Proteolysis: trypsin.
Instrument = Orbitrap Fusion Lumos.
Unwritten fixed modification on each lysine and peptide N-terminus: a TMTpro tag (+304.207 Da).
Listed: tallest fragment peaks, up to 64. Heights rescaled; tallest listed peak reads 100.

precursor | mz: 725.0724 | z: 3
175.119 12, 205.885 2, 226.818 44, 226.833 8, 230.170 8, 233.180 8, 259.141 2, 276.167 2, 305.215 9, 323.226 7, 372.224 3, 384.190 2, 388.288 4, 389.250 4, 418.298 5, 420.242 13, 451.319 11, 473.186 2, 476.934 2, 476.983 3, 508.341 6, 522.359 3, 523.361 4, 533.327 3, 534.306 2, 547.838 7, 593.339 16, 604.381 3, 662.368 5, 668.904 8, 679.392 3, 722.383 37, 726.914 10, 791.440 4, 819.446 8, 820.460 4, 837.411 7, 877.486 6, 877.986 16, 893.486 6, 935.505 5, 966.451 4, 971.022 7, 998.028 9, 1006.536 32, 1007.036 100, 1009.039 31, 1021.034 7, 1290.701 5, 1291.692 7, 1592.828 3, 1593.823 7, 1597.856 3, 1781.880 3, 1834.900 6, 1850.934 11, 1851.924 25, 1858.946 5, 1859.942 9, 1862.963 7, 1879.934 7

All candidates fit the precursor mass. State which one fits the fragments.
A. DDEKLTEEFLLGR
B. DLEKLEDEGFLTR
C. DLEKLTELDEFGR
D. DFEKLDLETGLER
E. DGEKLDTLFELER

B: DLEKLEDEGFLTR. Matched fragment ions of the b and y series: 3 for A, 15 for B, 8 for C, 3 for D and 3 for E.

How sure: very strong
Assigned peaks:
  175.12 y1
  259.14 y2-NH3
  276.17 y2
  305.22 whole tag
  372.22 y3-NH3
  389.25 y3
  420.24 b1
  533.33 b2
  547.84 b4^2+
  593.34 y5
  604.38 b5^2+
  662.37 b3
  668.90 b6^2+
  722.38 y6
  819.45 b9^2+
  837.41 y7
  877.49 y12^2+
  966.45 y8